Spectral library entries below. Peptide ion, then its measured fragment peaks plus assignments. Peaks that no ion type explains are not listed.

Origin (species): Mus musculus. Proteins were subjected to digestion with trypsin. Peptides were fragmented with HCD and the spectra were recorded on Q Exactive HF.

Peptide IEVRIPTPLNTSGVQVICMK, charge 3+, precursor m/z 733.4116
101.071:64 [imm(Q)], 129.102:172 [y1-H2O], 130.086:98 [y1-NH3]
147.113:213 [y1], 183.149:305 [int. IP-CO], 188.103:76 [int. NT-CO]
198.087:67 [int. NT-H2O], 211.144:181 [int. IP], 215.139:260 [a2]
216.098:167 [int. NT], 228.134:84 [int. LN], 243.134:298 [b2]
278.153:123 [y2], 285.155:88 [int. GVQ], 325.187:273 [int. PLN]
381.162:353 [y3], 384.224:90 [int. GVQV], 396.241:83 [b7-H2O++]
405.248:89 [b7++], 426.232:69 [int. TPLN], 444.768:115 [b8-H2O++]
453.774:137 [b8++], 494.245:286 [y4], 498.305:155 [b4]
581.290:67 [y11-H2O++], 593.313:196 [y5], 611.387:254 [b5]
617.858:77 [b11++], 686.855:80 [y13-NH3++], 687.352:91 [y13-NH3++ 13C]
695.366:89 [y13++], 704.346:88 [y6-NH3], 721.371:275 [y6]
791.478:355 [b7-H2O], 809.487:999 [b7], 820.434:125 [y7]
877.460:457 [y8], 964.494:482 [y9], 978.541:59 [y18++]
979.040:101 [y18++ 13C], 1019.624:392 [b9], 1065.541:268 [y10]
1133.669:155 [b10], 1161.577:121 [y11-H2O], 1162.567:152 [y11-NH3]
1179.582:295 [y11]
Match probability: 0.90

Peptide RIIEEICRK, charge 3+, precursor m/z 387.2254
102.055:958 [imm(E)], 129.102:999 [y1-H2O], 130.087:624 [y1-NH3]
147.113:626 [y1], 242.199:217 [a2], 260.158:139 [y4++]
270.192:618 [b2], 315.674:185 [y5-H2O++], 355.281:275 [a3]
383.277:756 [b3], 406.224:721 [y3], 512.321:671 [b4]
519.306:634 [y4], 641.361:489 [b5], 648.349:322 [y5]
777.393:142 [y6]
Match probability: 0.99

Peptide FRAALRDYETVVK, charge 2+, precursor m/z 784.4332
102.055:34 [imm(E)], 120.081:41 [imm(F)], 129.102:183 [y1-H2O]
130.086:116 [y1-NH3], 136.075:112 [imm(Y)], 147.113:252 [y1]
183.113:52 [int. TV-H2O], 201.125:42 [int. TV], 228.170:32 [y2-H2O]
246.181:88 [y2], 287.150:92 [b2-NH3], 304.175:65 [b2]
415.736:94 [b7++], 446.300:54 [y4], 561.792:116 [b9++]
612.307:102 [b10++], 661.847:223 [b11++], 711.381:268 [b12++]
720.386:999 [y6-H2O], 738.405:223 [y6], 775.429:367 [parent-H2O++]
775.924:742 [parent-NH3++], 813.435:45 [b7-NH3], 830.454:136 [b7]
853.424:45 [y7], 1105.546:46 [b9-NH3], 1264.683:94 [y11]
1305.661:59 [b11-NH3]
Match probability: 0.99